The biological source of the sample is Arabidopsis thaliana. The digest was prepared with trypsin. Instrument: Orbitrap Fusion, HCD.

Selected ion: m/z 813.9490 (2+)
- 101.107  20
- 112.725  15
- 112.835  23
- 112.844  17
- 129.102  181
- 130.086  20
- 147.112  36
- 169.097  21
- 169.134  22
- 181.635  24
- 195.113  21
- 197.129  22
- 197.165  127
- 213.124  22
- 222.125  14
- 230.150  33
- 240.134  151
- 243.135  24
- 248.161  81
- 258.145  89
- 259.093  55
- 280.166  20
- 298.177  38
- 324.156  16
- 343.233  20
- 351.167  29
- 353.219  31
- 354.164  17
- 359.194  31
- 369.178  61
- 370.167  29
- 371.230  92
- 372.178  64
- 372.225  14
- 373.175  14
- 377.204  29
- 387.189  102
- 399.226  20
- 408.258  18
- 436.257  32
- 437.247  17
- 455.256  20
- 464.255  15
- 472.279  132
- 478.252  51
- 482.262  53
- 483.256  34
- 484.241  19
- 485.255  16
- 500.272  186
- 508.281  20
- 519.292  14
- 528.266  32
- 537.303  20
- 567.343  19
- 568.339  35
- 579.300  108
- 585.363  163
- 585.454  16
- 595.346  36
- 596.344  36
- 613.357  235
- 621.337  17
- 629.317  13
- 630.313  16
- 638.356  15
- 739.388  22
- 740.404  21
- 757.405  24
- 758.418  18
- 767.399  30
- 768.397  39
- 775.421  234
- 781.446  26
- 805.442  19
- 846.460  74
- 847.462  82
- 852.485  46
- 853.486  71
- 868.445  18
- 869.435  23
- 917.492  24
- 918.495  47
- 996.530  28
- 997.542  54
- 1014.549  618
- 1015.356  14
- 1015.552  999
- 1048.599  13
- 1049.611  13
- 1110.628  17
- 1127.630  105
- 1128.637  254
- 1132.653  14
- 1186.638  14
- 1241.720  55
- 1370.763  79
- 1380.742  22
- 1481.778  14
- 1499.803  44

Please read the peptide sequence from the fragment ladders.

For precursor m/z 813.9490 and charge 2+: neutral mass 1625.883 Da.

From a start of water plus a proton (19.018), the y ions read from the C-terminal end:
y1 147.112: +128.094 = K
y2 248.161: +101.049 = T
y3 377.204: +129.043 = E
y4 478.252: +101.048 = T
y5 579.300: +101.048 = T
y7 775.421: +196.121 = a gap that fits P + V (order open)
y8 846.460: +71.039 = A
y9 917.492: +71.032 = A
y10 1014.549: +97.057 = P
y11 1127.630: +113.081 = L/I
What remains between the final y ion and the whole peptide (MH+)? 499.26 = an open gap

From a start of one proton (1.007), the b ions read from the N-terminal end:
b2 258.145: +257.138 = a gap that fits E + K, or R + T (order open)
b3 387.189: +129.044 = E
b4 500.272: +113.083 = L/I
b5 613.357: +113.085 = L/I
b7 781.446: +168.089 = a gap that fits A + P (order open)
b8 852.485: +71.039 = A
b10 1048.599: +196.114 = a gap that fits P + V (order open)

Sequence with mass gaps: [257.138]ELLPAA[196.114]TTETK. Each L may be isoleucine.

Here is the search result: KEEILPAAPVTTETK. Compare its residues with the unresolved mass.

KE accounts for the 257.138 gap (calc. 257.138).
PV accounts for the 196.114 gap (calc. 196.121).
The whole peptide comes to 1625.888 Da, against 1625.883 measured.

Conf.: 0.99
Peak assignments:
  147.112 y1
  248.161 y2
  377.204 y3
  478.252 y4
  579.300 y5
  775.421 y7
  846.460 y8
  917.492 y9
  1014.549 y10
  1127.630 y11
  258.145 b2
  387.189 b3
  500.272 b4
  613.357 b5
  781.446 b7
  852.485 b8
  1048.599 b10
  129.102 y1-H2O
  130.086 y1-NH3
  757.405 y7-H2O
  996.530 y10-H2O
  1481.778 y14-NH3
  240.134 b2-H2O
  369.178 b3-H2O
  482.262 b4-H2O
  595.346 b5-H2O
  101.107 a1
  230.150 a2
  359.194 a3
  472.279 a4
  585.363 a5
  805.442 prec-NH3^2+
  169.097 internal PA
  169.134 internal PV-CO
  197.129 internal PV
  243.135 internal EI
  259.093 internal EE
  280.166 internal PVT-H2O
  298.177 internal PVT
  353.219 internal LPAA
  354.164 internal EEI-H2O
  372.178 internal EEI
  399.226 internal PVTT
  436.257 internal PAAPV
  528.266 internal PVTTE
  537.303 internal PAAPVT
  629.317 internal PVTTET
  1049.611 b10 iso1